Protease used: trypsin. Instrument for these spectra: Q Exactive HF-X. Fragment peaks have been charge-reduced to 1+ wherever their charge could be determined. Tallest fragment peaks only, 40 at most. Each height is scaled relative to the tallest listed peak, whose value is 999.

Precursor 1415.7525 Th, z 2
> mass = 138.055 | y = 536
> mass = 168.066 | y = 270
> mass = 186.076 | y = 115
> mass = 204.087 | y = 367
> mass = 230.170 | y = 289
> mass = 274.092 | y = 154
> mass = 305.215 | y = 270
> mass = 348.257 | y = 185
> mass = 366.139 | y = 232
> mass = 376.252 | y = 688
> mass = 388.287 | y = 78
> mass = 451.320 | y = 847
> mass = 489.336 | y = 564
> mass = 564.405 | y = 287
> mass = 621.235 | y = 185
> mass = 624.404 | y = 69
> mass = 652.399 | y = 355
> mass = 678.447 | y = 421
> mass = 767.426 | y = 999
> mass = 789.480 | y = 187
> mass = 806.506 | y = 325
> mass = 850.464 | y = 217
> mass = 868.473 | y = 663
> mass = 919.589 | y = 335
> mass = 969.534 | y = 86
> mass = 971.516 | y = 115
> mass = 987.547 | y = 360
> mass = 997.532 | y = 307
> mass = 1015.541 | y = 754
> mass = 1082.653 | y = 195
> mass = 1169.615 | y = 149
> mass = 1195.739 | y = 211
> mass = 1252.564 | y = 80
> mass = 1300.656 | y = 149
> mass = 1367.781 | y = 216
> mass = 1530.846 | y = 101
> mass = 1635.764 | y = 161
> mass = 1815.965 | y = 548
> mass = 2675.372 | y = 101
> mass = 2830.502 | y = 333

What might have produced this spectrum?
1) [TMTpro]-ALYDTFPGMYGDLYLQNIK[TMTpro] | 99%

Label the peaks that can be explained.
ion	m/z
tag ion	305.215
a_1	348.257
b_1	376.252
y_1	451.320
b_2	489.336
y_2	564.405
int. PGMYGD	621.235
a_3	624.404
b_3	652.399
y_3	678.447
b_4	767.426
y_4-NH3	789.480
y_4	806.506
b_5-H2O	850.464
b_5	868.473
y_5	919.589
a_6	987.547
b_6-H2O	997.532
b_6	1015.541
y_6	1082.653
b_8	1169.615
y_7	1195.739
b_9	1300.656
y_9	1367.781
y_10	1530.846
b_12	1635.764
y_13	1815.965
p	2830.502

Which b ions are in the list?
b1, b2, b3, b4, b5, b6, b8, b9 and b12.

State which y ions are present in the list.
y1, y2, y3, y4, y5, y6, y7, y9, y10 and y13.

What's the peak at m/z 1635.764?
The ion b_12 accounts for m/z 1635.764: the first 12 residues (ALYDTFPGMYGD), charge 1+.

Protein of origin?
Glypican-1 (GPC1, A0A9F2R7D4), residues 15 to 33.